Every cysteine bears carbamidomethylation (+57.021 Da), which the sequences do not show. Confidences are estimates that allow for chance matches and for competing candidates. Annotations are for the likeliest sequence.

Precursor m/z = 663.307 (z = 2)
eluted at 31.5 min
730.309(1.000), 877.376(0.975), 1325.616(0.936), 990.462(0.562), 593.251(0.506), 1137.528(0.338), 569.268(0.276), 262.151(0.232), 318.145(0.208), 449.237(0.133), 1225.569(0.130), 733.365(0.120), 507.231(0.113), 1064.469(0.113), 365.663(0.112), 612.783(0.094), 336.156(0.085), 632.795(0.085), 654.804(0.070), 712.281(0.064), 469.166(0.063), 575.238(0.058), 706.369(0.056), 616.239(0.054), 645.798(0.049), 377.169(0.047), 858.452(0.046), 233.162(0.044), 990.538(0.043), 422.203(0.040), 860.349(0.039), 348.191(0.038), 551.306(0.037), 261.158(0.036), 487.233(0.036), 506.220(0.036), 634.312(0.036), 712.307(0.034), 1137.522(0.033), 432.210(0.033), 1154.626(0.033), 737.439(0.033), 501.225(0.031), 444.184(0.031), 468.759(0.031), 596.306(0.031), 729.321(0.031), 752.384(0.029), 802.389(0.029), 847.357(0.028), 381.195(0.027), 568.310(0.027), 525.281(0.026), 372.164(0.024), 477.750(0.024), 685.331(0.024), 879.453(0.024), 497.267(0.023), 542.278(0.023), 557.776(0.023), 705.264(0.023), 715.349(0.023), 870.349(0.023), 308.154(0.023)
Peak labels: 730.309: y6+, 877.376: y7+, 1325.616: parent+, 990.462: y8+, 593.251: y5+, 1137.528: y9+, 569.268: y9++, 262.151: y2+, 318.145: b3-H2O+, 449.237: b4+, 733.365: b6+, 1064.469: b9+, 612.783: y10++, 336.156: b3+, 469.166: int HSED, 575.238: y5-H2O+, 233.162: int FL-CO, 860.349: y7-NH3+, 348.191: int SFL, 261.158: int FL, 506.220: y4+, 596.306: b5+, 802.389: b7-H2O+, 568.310: a5+, 372.164: int FHS, 715.349: b6-H2O+
ID: TSFLFHSEDSR, confident, 99%
Mods: none | Chemical formula: C58H84N16O20 | Calculated monoisotopic mass: 1324.6048 Da | Share of listed intensity explained: 79% | Bond coverage: 8 of 10 | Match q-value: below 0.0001 | Observed mass: 1324.599 Da

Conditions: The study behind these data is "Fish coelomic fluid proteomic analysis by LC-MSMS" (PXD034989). Proteolytic enzyme: trypsin. Source instrument: timsTOF Pro.